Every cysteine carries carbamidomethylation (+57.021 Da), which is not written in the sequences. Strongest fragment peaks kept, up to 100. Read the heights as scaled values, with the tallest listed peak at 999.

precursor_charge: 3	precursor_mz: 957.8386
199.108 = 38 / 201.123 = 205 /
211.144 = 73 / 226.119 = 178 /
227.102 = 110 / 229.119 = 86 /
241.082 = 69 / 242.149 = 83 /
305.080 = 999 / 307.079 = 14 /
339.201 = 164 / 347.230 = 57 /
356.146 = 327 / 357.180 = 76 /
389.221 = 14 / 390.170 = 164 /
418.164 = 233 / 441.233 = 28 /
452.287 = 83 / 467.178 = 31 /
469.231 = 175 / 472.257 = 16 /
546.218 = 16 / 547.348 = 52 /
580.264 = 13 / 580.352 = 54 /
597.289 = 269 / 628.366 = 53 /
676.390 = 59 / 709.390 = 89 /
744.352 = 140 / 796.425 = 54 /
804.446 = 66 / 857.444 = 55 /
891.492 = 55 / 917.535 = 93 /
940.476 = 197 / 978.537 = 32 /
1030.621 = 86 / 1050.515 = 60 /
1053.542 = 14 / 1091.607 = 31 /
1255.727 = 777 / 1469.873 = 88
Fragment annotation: y3 347.230, y5 547.348, y6 676.390, y7 804.446, y8 917.535, y9 1030.621, y11 1255.727, y11^2 628.366, y13 1469.873, b2 305.080, b3 418.164, b4 546.218, b2-CH4SO 241.082, a3 390.170, internal PE-CO 199.108, internal SI 201.123, internal IP 211.144, internal QP 226.119, internal PE 227.102, internal DL 229.119, internal LQ 242.149, internal LQP 339.201, internal PEE 356.146, internal DLQ 357.180, internal LQF 389.221, internal IPQL 452.287, internal PEEL 469.231, internal PEELQ 597.289, internal PQLLQE 709.390
Proposed peptides: {"[Acetyl]-M[Oxidation]DLQPEELQFLTIPQLLQESISIK": 0.90}
PTMs: acetylation on the N-terminus and oxidation on M1; Chemical formula: C129H211N29O42S; Calculated monoisotopic mass: 2870.4987 Da; Precursor mass error: -1.7 ppm; Intensity explained: 86%; Observed mass: 2870.494 Da; Stretches of unproven order: M1-D2, P5-L11, T12-I13, P14-Q15, S20-I21, S22-K24

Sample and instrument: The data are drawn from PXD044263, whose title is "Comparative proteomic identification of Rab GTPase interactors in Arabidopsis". organism=Arabidopsis thaliana. Conditions of this sample: strain: Col-0; material: roots; treatment: naphthyl acetic acid; dose: 5 µM; time: 3 days after treatment (17 days growth); medium: 0.3x Murashige and Skoog, 1% sucrose, liquid; extract: anti-GFP co-immunoprecipitation of crosslinked microsomes. Proteins were cut into peptides with trypsin. Instrument used: Q Exactive.